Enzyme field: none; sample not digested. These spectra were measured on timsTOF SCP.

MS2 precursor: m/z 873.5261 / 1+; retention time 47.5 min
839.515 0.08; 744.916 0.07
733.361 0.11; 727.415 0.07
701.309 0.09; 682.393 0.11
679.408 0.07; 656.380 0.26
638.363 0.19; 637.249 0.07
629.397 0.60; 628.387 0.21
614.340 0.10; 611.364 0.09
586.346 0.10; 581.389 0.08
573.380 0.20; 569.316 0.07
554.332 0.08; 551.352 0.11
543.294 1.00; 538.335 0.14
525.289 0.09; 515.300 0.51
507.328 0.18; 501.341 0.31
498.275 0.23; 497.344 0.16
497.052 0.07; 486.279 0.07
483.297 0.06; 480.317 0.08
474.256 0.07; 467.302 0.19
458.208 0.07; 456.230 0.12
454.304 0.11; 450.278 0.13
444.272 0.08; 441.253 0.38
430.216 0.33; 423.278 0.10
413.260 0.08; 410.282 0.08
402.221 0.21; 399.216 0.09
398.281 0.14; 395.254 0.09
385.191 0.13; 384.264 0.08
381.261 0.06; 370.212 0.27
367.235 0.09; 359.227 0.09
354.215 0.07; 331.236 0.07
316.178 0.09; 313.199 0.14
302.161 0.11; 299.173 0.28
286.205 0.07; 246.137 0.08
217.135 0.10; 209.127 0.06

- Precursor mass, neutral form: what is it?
  Subtract 1.00728 from the m/z and multiply the result by 1: 872.519 Da.

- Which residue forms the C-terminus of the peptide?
  K (lysine).

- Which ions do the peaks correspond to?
  217.135,a2
299.173,int. LGAG
302.161,b3
331.236,y3
402.221,a5
430.216,b5
501.341,y5
515.300,a6
525.289,b6-H2O
543.294,b6
628.387,a7
629.397,y7
638.363,b7-H2O
656.380,b7
727.415,b8

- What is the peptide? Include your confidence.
  MLGAGLLAK (99%)

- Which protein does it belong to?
  Cytoplasmic aconitate hydratase (ACO1, P21399), residues 446 to 454.

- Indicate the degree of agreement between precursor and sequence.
  Calc. m/z 873.5226, error +4.0 ppm.

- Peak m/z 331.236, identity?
  The annotation at m/z 331.236 is y3, which stands for the last 3 residues (LAK), charge 1+.